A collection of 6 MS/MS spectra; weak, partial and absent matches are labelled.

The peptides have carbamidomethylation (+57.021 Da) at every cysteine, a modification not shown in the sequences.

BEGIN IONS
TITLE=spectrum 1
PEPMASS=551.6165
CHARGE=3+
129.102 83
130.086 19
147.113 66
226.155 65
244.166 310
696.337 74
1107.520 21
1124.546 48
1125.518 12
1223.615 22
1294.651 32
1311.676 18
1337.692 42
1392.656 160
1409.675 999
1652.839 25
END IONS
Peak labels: 147.113 is y1 +K, 244.166 is y2 +P, 1124.546 is b9, 1223.615 is b10 +V, 1294.651 is b11 +A, 1409.675 is b12 +D, 129.102 is y1-H2O, 130.086 is y1-NH3, 226.155 is y2-H2O, 1107.520 is b9-NH3, 1392.656 is b12-NH3, 696.337 is b12-H2O 2+, 1652.839 is precursor
Proposed peptides:
  QRPREEQAEVADPK | 90%
Precursor mass error: -0.1 ppm
Observed mass: 1651.828 Da

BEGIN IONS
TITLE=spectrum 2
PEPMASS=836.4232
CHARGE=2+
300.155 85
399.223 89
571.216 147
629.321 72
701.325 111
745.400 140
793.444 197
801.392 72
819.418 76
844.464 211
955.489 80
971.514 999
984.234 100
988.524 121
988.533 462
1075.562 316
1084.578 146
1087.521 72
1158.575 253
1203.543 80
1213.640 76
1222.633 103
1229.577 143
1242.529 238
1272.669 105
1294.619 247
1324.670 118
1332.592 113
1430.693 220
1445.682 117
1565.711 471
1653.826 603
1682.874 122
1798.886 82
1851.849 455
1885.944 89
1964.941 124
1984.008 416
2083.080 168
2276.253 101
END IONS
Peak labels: 971.514 is y8, 1213.640 is y10 +EI, 1430.693 is y12 +GC, 701.325 is b6, 571.216 is b5-NH3
Proposed peptides:
  QIGCEIPEEIQSLR | 60%
Observed mass: 1670.832 Da

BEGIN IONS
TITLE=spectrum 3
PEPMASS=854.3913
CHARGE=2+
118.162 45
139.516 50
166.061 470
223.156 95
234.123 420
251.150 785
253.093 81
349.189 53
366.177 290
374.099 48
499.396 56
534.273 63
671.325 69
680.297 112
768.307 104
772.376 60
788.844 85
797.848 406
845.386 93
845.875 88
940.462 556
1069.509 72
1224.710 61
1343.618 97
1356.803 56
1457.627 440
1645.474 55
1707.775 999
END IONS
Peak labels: 349.189 is y3 +MAK, 534.273 is y5 +NA, 671.325 is y6 +H, 772.376 is y7 +T, 940.462 is y9 +PA, 1069.509 is y10 +E, 1457.627 is y14, 797.848 is y15 2+ +H, 251.150 is b2 +IH, 366.177 is b3 +D, 768.307 is b7, 680.297 is b13 2+, 788.844 is y15-H2O 2+, 223.156 is a2, 845.386 is precursor-H2O 2+, 845.875 is precursor-NH3 2+, 1707.775 is precursor, 253.093 is int. HD
Proposed peptides:
  IHDGSEEPATHNAMAK | 99%
Precursor mass error: -0.1 ppm
Observed mass: 1706.768 Da

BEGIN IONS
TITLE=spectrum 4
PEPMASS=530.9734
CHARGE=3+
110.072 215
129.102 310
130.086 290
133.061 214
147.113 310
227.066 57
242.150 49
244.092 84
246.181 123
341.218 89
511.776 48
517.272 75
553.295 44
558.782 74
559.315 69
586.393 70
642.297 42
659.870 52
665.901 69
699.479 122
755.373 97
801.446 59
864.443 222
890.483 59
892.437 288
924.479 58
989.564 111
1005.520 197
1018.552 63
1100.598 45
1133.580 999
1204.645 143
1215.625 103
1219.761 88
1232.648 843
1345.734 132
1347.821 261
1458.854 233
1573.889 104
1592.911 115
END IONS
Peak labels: 147.113 is y1 +K, 246.181 is y2 +V, 586.393 is y5 +QVI, 699.479 is y6 +L, 1219.761 is y10, 1347.821 is y11 +Q, 244.092 is b2 +DQ, 642.297 is b5 +QNR, 755.373 is b6 +L, 892.437 is b7 +H, 1005.520 is b8 +L, 1133.580 is b9 +Q, 1232.648 is b10 +V, 1345.734 is b11 +I, 129.102 is y1-H2O, 130.086 is y1-NH3, 665.901 is y11-NH3 2+, 1458.854 is y12-NH3, 227.066 is b2-NH3, 558.782 is b9-NH3 2+, 1215.625 is b10-NH3, 864.443 is a7, 242.150 is int. LQ, 341.218 is int. LQV, 110.072 is H immonium
Proposed peptides:
  DQQNRLHLQVIVK | 99%
Precursor mass error: -1.1 ppm
Observed mass: 1589.898 Da

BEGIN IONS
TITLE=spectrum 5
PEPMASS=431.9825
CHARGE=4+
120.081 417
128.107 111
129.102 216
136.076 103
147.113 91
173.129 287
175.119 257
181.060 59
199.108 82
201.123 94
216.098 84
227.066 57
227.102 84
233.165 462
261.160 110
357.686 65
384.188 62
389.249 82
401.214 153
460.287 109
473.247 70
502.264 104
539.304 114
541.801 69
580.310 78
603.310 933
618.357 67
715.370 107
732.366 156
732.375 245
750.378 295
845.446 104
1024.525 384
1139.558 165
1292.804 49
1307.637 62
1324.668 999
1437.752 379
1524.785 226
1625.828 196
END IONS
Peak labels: 175.119 is y1 +R, 1139.558 is y8, 1324.668 is y10 +GK, 1437.752 is y11 +L, 1524.785 is y12 +S, 1625.828 is y13 +T, 201.123 is b2 +VT, 1024.525 is b9, 1307.637 is y10-NH3, 173.129 is a2
Proposed peptides:
  VTSLGKDWHRPCLR | 99%
Precursor mass error: +4.0 ppm
Observed mass: 1723.901 Da

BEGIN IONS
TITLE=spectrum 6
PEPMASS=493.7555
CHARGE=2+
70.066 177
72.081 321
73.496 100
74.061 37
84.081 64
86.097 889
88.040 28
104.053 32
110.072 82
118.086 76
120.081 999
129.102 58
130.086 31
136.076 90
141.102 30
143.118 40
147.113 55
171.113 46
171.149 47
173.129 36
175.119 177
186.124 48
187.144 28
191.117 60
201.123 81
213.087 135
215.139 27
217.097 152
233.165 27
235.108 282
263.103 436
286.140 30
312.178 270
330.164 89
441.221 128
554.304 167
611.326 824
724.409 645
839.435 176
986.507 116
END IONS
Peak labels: 147.113 is y1 +K, 441.221 is y3 +M[Oxidation]F, 554.304 is y4 +I, 611.326 is y5 +G, 724.409 is y6 +L, 263.103 is b2 +DF, 129.102 is y1-H2O, 130.086 is y1-NH3, 88.040 is a1, 235.108 is a2, 986.507 is precursor, 143.118 is int. LG-CO, 171.113 is int. LG, 84.081 is K-NH3 immonium, 86.097 is L/I immonium, 104.053 is M immonium, 120.081 is F immonium
Proposed peptides:
  DFLGIM[Oxidation]FK | 98%
Precursor mass error: +2.2 ppm
Observed mass: 985.496 Da

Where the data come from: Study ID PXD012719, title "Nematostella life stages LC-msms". This sample is of Nematostella vectensis origin. The proteins had been digested by trypsin. The data come from Q Exactive. The software merged each recognised isotope cluster into one peak at charge 1.